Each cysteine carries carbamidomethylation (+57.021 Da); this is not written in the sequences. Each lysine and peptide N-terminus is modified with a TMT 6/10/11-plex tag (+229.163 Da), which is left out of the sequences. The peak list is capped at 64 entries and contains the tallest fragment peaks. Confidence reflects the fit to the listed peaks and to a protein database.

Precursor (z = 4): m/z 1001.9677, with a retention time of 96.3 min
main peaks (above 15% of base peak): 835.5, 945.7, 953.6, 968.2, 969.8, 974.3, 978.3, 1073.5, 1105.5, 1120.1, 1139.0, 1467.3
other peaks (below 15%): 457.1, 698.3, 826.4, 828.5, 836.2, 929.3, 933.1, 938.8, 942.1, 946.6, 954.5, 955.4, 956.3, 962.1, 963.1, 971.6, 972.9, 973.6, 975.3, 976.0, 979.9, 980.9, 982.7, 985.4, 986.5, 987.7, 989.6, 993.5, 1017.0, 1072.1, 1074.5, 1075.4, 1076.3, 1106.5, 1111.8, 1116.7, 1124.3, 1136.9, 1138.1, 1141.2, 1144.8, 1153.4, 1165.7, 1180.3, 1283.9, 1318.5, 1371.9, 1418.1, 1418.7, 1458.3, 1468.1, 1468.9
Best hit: AGAEASEEVPQTSLSSARPGT[Phospho]PSDHQPQEATQFER
ID confidence: 0.25
Runners-up: AGAEASEEVPQTSLS[Phospho]SARPGTPSDHQPQEATQFER (prob. 0.20); AGAEASEEVPQTS[Phospho]LSSARPGTPSDHQPQEATQFER (prob. 0.20); AGAEASEEVPQT[Phospho]SLSSARPGTPSDHQPQEATQFER (prob. 0.10)
Matched peaks for the leading candidate:
* 698.3 = b_6-H2O+
* 835.5 = y_14++
* 974.3 = b_8+
* 975.3 = b_8+ iso1
* 1073.5 = b_9+
* 1074.5 = b_9+ iso1
* 1105.5 = y_9+
* 1106.5 = y_9+ iso1
* 1116.7 = y_19++
* 1120.1 = b_21-H3PO4++

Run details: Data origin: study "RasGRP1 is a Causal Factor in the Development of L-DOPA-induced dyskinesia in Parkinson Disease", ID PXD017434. Sample: Mus musculus. The study asks how striatal RasGRP1 contributes to L-DOPA-induced dyskinesia in a 6-hydroxydopamine lesioned mouse model of Parkinson disease. Striatum from wild type and RasGRP1 knockout mice treated with L-DOPA was analysed by TMT-labelled phosphoproteomics, with both genotypes multiplexed in each plex. Experimental condition: material: striatum; treatment: L-DOPA; extract: phosphopeptide enrichment (Fe-NTA). Digest: trypsin. Instrument: Orbitrap Fusion; fragmentation: CID. The fragment scans are low resolution (about ±0.5 m/z).